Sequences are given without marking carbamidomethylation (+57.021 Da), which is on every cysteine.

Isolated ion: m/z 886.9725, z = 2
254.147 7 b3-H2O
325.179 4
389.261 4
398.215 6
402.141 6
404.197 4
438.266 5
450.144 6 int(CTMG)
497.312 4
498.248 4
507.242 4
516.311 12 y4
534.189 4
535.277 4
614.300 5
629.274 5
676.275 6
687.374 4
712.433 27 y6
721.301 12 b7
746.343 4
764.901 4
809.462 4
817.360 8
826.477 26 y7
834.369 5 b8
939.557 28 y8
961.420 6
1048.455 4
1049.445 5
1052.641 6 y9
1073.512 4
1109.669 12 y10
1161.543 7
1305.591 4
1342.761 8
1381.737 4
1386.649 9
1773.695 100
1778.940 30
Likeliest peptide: ISACTMGILNPVQLQK
P(correct): 90%
Modifications: only the fixed ones
Chemical formula: C76H133N21O23S2
Intensity explained: 34%
Bonds covered: 6 of 15
Protein match: Cation channel sperm-associated auxiliary subunit delta (Catsperd, E9Q9F6)
Taxon: Mus musculus
Neutral mass: 1771.930 Da
Order taken from the database: I1-M6, P11-V12, Q13-K16

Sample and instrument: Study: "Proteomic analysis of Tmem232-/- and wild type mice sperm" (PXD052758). Organism of origin: Mus musculus. Recorded for this sample: material: sperm from caudal epididymis; time: 8 weeks old; multiplexed genotypes: Tmem232 knockout and wild type. Enzyme: trypsin. The instrument used was timsTOF Pro. Where isotope peaks gave a fragment's charge, it was converted to its singly charged m/z.